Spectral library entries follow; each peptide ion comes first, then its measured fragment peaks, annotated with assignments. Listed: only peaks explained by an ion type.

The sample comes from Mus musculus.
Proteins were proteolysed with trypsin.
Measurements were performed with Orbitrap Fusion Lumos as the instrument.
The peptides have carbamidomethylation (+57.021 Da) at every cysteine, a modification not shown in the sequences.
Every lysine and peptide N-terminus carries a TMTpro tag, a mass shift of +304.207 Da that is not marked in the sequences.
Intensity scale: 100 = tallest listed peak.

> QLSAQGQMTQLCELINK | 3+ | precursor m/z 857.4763
101.072 <26> Imm-Q
305.216 <47> tag ion
403.170 <20> int LCE
433.275 <46> b1
451.323 <55> y1
546.360 <40> b2
565.366 <100> y2
633.393 <52> b3
678.451 <51> y3
704.431 <56> b4
791.539 <17> y4
832.488 <54> b5
889.507 <26> b6
1017.571 <40> b7
1148.608 <18> b8
Certainty: firm, 99%

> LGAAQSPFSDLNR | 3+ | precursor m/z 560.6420
101.071 <22> Imm-Q
120.081 <25> Imm-F
175.120 <17> y1
217.135 <14> int PF-CO
245.128 <6> int PF
272.138 <7> y2-NH3
305.216 <7> tag ion
402.247 <30> y3
418.297 <15> b1
424.719 <6> y7++
447.191 <6> int PFSD
475.322 <42> b2
517.278 <6> y4
518.362 <17> a3
546.360 <100> b3
589.403 <6> a4
604.310 <35> y5
617.398 <47> b4
745.459 <10> b5
751.373 <34> y6
848.429 <53> y7
935.458 <18> y8
Certainty: firm, 99%

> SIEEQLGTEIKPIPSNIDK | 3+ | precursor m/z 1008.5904
299.137 <8> int PSN
305.216 <40> tag ion
392.247 <27> b1
451.323 <52> y1
505.334 <18> b2
527.250 <8> int PSNID
566.349 <27> y2
606.384 <7> a3
634.378 <32> b3
643.452 <10> int IKP
679.435 <9> y3
763.420 <31> b4
793.486 <10> y4
863.488 <6> y5-NH3
880.512 <7> y5
891.477 <46> b5
919.038 <22> b11++
919.536 <29> b11++ iso1
959.557 <8> y6-H2O
976.568 <8> a6
977.563 <100> y6
1004.568 <24> b6
1010.609 <6> y13++
1061.596 <6> b7
1162.639 <10> b8
1187.704 <30> y8
1291.679 <15> b9
1404.755 <10> b10
Certainty: firm, 99%

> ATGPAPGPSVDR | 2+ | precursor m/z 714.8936
112.087 <10> Imm-R-NH3
175.120 <100> y1
305.215 <16> tag ion
339.168 <10> int PGPS
348.257 <21> a1
376.253 <43> b1
399.189 <10> int PSVD
420.227 <20> int PAPGP
438.235 <10> int PGPSV
477.304 <16> b2
534.323 <29> b3
553.267 <28> int PGPSVD
573.300 <12> y5
674.421 <27> a5
702.412 <65> b5
710.348 <44> y7-NH3
727.376 <51> y7
856.487 <11> b7
895.464 <30> y9
952.491 <36> y10
1053.538 <43> y11
Certainty: firm, 99%